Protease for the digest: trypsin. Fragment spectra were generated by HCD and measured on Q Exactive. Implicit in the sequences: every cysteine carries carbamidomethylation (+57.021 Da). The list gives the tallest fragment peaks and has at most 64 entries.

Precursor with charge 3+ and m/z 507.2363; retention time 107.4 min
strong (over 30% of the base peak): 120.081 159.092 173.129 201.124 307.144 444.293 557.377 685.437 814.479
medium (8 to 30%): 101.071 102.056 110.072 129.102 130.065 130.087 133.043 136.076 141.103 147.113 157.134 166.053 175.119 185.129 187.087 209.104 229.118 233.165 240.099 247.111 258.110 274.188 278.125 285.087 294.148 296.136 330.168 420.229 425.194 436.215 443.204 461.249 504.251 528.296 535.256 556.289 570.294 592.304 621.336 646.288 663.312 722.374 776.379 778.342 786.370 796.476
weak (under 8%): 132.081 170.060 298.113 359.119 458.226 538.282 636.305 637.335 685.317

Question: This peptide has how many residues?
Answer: Residue count: 12.

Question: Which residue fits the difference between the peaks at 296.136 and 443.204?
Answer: Observed difference: 147.068. Matching residue: phenylalanine (F). Residue mass: 147.068.

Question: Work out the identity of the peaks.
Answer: 147.113 [y1 +K], 307.144 [y2 +C], 420.229 [y3 +I], 535.256 [y4 +D], 663.312 [y5 +Q], 778.342 [y6 +D], 209.104 [b2 +AH], 296.136 [b3 +S], 443.204 [b4 +F], 556.289 [b5 +I], 129.102 [y1-H2O], 130.087 [y1-NH3], 646.288 [y5-NH3], 278.125 [b3-H2O], 425.194 [b4-H2O], 538.282 [b5-H2O], 528.296 [a5], 359.119 [int(DQD)], 101.071 [imm Q], 110.072 [imm H], 120.081 [imm F], 133.043 [imm C(cam)], 159.092 [imm W]

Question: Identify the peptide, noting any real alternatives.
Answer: AHSFIWDQDICK (0.99)